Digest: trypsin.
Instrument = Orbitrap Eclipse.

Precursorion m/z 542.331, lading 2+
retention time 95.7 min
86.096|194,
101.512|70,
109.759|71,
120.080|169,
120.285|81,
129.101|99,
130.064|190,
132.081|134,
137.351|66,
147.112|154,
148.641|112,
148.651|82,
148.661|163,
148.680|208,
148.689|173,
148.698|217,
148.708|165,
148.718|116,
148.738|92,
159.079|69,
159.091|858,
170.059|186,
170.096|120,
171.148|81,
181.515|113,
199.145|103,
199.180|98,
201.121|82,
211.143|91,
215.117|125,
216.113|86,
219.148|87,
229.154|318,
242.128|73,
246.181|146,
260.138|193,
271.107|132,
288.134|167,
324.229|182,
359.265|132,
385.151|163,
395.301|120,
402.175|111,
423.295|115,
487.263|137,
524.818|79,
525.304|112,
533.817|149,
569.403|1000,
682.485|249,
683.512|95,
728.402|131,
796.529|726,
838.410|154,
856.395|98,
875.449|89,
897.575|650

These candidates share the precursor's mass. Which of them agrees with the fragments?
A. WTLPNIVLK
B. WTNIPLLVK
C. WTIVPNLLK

B, namely WTNIPLLVK. Counting the matched b and y ions gives 5 for A, 9 for B and 4 for C.

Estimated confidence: 99%
Matched peaks:
mz,ion
147.112,y(1)+
246.181,y(2)+
359.265,y(3)+
569.403,y(5)+
682.485,y(6)+
796.529,y(7)+
897.575,y(8)+
288.134,b(2)+
402.175,b(3)+
129.101,y(1)-H2O+
229.154,y(2)-NH3+
385.151,b(3)-NH3+
260.138,a(2)+
533.817,parent-NH3++
211.143,internal IP
324.229,internal IPL
423.295,internal PLLV
86.096,imm(L/I)
159.091,imm(W)